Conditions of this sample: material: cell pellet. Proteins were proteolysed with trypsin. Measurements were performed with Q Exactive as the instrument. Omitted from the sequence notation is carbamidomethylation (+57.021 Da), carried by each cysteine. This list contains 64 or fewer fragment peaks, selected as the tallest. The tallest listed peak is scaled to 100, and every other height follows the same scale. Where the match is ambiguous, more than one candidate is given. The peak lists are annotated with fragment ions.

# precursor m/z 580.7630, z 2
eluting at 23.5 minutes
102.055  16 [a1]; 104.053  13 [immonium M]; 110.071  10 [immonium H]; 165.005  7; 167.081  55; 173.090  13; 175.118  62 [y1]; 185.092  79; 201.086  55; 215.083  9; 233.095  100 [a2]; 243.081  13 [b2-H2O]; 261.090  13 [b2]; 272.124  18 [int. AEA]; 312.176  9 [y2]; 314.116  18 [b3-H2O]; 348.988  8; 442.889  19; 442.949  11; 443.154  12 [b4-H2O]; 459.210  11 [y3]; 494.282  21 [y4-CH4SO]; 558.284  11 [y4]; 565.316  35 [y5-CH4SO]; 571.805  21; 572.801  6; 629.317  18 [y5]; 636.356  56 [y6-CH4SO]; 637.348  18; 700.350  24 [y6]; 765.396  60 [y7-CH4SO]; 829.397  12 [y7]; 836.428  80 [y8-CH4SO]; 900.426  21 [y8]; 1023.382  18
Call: EMAEAAVM[Oxidation]HR
Match probability: 99%
PTMs: oxidation on M8 | Monoisotopic mass: 1159.5114 Da | Mass error: +0.0 ppm | Precursor neutral mass: 1159.511 Da | Residues whose order the peaks leave open: E1-M2